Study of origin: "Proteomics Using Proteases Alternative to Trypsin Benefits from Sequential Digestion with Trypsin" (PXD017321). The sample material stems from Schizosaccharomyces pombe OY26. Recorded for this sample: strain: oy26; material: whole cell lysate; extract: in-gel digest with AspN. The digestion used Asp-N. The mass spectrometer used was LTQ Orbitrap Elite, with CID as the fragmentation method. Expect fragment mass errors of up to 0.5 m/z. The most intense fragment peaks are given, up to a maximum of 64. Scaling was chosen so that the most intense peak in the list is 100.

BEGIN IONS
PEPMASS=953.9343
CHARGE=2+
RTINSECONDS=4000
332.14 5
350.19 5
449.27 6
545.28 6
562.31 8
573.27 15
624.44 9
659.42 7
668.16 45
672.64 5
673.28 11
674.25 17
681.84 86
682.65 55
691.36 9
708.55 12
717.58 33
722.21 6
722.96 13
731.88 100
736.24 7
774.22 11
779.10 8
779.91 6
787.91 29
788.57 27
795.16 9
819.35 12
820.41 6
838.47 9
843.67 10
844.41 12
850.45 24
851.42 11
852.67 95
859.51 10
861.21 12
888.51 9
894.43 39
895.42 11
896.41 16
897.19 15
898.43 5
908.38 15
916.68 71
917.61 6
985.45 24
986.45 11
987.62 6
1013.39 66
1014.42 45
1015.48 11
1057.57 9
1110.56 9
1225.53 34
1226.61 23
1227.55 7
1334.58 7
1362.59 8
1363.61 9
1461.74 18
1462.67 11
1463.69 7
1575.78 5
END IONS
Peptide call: DRTAEYNYPDHVIEQG, almost certain, 99%
Modified residues: none
Elemental formula: C82H119N23O30
Calculated monoisotopic mass: 1905.8493 Da
Bond coverage: 12 of 15
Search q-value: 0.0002
Protein: Translation initiation factor rli1 (rli1, O60102)
Position in protein: 346-361
Organism: Schizosaccharomyces pombe
Ions assigned:
| m/z | ion |
|---|---|
| 573.27 | b5 |
| 668.16 | y11++ |
| 681.84 | b11++ |
| 736.24 | b6 |
| 787.91 | b13++ |
| 850.45 | b7 |
| 851.42 | b7 isotope |
| 852.67 | b14++ |
| 894.43 | y8 |
| 895.42 | y8 isotope |
| 896.41 | y15++ |
| 916.68 | b15++ |
| 985.45 | a8 |
| 1013.39 | b8 |
| 1014.42 | b8 isotope |
| 1057.57 | y9 |
| 1110.56 | b9 |
| 1225.53 | b10 |
| 1226.61 | b10 isotope |
| 1362.59 | b11 |
| 1461.74 | b12 |
| 1462.67 | b12 isotope |